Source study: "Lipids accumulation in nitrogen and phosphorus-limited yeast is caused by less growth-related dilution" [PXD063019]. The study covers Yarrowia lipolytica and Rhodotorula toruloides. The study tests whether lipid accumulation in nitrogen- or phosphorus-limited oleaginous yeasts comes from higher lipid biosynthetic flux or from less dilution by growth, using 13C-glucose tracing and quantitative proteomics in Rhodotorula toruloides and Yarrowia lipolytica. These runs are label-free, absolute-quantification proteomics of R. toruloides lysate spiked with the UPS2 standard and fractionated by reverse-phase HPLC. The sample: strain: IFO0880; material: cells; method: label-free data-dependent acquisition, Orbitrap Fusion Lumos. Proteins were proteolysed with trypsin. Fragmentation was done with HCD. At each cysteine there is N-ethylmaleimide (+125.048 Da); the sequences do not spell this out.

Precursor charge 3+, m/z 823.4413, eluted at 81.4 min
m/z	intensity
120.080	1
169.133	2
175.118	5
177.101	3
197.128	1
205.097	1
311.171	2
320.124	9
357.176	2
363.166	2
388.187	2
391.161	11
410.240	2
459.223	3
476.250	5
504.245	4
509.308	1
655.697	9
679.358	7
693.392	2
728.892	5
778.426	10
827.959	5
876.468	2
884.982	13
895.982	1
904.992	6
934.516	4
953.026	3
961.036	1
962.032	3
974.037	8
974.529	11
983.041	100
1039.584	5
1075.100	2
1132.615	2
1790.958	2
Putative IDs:
1) GFDALPVNVVVPQTFNERPGRR (confident)
Modified residues: none | Molecular formula: C110H174N34O31 | Calculated monoisotopic mass: 2467.3084 Da | Matched intensity: 86% | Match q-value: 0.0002 | Cleavage: one end was not made by the enzyme
Ions assigned: 175.118 is y1 +R; 679.358 is y11(2+); 728.892 is y12(2+) +V; 778.426 is y13(2+) +V; 827.959 is y14(2+) +V; 884.982 is y15(2+) +N; 934.516 is y16(2+) +V; 983.041 is y17(2+) +P; 1039.584 is y18(2+) +L; 1075.100 is y19(2+) +A; 205.097 is b2 +GF; 320.124 is b3 +D; 391.161 is b4 +A; 504.245 is b5 +L; 876.468 is y15-NH3(2+); 974.037 is y17-H2O(2+); 974.529 is y17-NH3(2+); 177.101 is a2; 363.166 is a4; 476.250 is a5; 169.133 is internal-PV-CO; 197.128 is internal-PV; 311.171 is internal-PVN; 410.240 is internal-PVNV; 509.308 is internal-PVNVV; 120.080 is Imm-F